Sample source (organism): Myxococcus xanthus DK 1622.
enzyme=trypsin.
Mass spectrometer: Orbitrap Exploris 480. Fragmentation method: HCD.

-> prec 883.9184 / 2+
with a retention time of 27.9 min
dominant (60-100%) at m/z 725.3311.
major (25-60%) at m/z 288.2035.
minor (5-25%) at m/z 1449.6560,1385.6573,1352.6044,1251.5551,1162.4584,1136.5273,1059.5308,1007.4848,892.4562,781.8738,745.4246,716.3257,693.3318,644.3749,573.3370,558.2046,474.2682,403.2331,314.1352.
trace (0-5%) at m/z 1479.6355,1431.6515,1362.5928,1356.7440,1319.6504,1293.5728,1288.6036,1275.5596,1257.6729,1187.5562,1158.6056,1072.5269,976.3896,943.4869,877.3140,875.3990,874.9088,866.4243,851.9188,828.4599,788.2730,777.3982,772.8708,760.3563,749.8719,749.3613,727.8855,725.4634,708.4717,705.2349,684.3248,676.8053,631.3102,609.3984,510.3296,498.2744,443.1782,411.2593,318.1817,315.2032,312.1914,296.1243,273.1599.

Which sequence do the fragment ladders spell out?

Precursor m/z 883.9184 at 2+ works out to 1765.822 Da neutral mass.

In the y series, reading runs from the C-terminus and begins at water plus a proton (19.018):
y2 288.2035: +269.1857 = tentatively L/I + R, order unknown
y3 403.2331: +115.0296 = D
y4 474.2682: +71.0351 = A
y5 573.3370: +99.0688 = V
y6 644.3749: +71.0379 = A
y7 745.4246: +101.0497 = T
y8 892.4562: +147.0316 = M(+15.99)
y9 1007.4848: +115.0286 = D
y10 1136.5273: +129.0425 = E
y11 1251.5551: +115.0278 = D
y12 1352.6044: +101.0493 = T
y13 1449.6560: +97.0516 = P
Delta (MH+ - last y): 317.17 = unidentified residues

b ladder, starting at 1.007 for a proton, read from the N-terminus:
b? 318.1817: +317.1744 = unidentified residues
b? 631.3102: +313.1285 = unidentified residues
b? 760.3563: +129.0461 = E
b? 1293.5728: +533.2165 = unidentified residues
b? 1479.6355: +186.0627 = tentatively W, or A + D, or E + G, order unknown
From: last b ion; to: whole peptide (MH+ - H2O); difference: 269.18 = tentatively L/I + R, order unknown

What the steps support is <317.1744>PTDEDM[Oxidation]TAVAD<269.1857>; they leave the rest open.

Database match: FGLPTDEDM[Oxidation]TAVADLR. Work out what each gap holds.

Gap 317.1744 -> FGL (317.174)
Gap 269.1857 -> LR (269.185)
Its calculated mass is 1765.819 Da, and the precursor gives 1765.822.

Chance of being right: 0.99
Identified fragments: 288.2035 (y2), 296.1243 (internal PTD-H2O), 312.1914 (internal LPT), 314.1352 (internal PTD), 318.1817 (b3), 403.2331 (y3), 443.1782 (internal PTDE), 474.2682 (y4), 498.2744 (b5-H2O), 558.2046 (internal PTDED), 573.3370 (y5), 631.3102 (b6), 644.3749 (y6), 676.8053 (y12²⁺), 693.3318 (y13-CH4SO²⁺), 716.3257 (y13-H2O²⁺), 725.3311 (y13²⁺), 745.4246 (y7), 749.8719 (y14-CH4SO²⁺), 760.3563 (b7), 772.8708 (y14-H2O²⁺), 781.8738 (y14²⁺), 828.4599 (y8-CH4SO), 851.9188 (p-CH4SO²⁺), 874.9088 (p-H2O²⁺), 875.3990 (p-NH3²⁺), 892.4562 (y8), 943.4869 (y9-CH4SO), 1007.4848 (y9), 1072.5269 (y10-CH4SO), 1136.5273 (y10), 1187.5562 (y11-CH4SO), 1251.5551 (y11), 1275.5596 (b12-H2O), 1288.6036 (y12-CH4SO), 1293.5728 (b12), 1352.6044 (y12), 1385.6573 (y13-CH4SO), 1431.6515 (y13-H2O), 1449.6560 (y13), 1479.6355 (b14)